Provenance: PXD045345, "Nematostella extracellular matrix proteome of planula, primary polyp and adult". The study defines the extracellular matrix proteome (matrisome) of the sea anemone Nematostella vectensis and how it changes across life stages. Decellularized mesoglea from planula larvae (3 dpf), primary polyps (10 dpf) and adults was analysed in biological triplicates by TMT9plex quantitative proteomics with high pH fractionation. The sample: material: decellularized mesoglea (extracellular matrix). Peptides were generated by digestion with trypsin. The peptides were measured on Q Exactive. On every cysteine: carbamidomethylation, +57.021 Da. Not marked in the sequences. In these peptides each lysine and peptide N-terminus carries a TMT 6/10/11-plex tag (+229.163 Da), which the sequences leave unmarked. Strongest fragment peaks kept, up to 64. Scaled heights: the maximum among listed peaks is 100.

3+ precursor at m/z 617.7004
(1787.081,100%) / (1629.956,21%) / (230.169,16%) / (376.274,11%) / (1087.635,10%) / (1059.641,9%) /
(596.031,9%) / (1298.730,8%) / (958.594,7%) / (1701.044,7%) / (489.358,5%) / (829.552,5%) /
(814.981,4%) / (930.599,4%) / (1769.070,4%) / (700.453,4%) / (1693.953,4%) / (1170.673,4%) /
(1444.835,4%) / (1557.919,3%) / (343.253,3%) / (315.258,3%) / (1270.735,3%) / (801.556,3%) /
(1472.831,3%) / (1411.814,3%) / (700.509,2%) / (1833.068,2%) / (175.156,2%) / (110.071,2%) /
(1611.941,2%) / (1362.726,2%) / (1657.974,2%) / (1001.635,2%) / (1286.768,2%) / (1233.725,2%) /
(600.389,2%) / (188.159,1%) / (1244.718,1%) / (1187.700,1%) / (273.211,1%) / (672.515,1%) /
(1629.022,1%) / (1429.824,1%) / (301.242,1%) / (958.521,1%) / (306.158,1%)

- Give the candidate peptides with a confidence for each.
  IKEEEM(ox)QIK
Match probability: 0.99

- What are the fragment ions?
  230.169: intact tag | 315.258: a_1 | 343.253: b_1 | 376.274: y_1 | 489.358: y_2 | 600.389: y_3-NH3 | 672.515: a_2 | 700.453: y_4-CH4SO | 700.509: b_2 | 801.556: a_3 | 829.552: b_3 | 930.599: a_4 | 958.594: b_4 | 1059.641: a_5 | 1087.635: b_5 | 1170.673: b_6-CH4SO | 1298.730: b_7-CH4SO | 1362.726: b_7 | 1411.814: b_8-CH4SO | 1444.835: y_8-CH4SO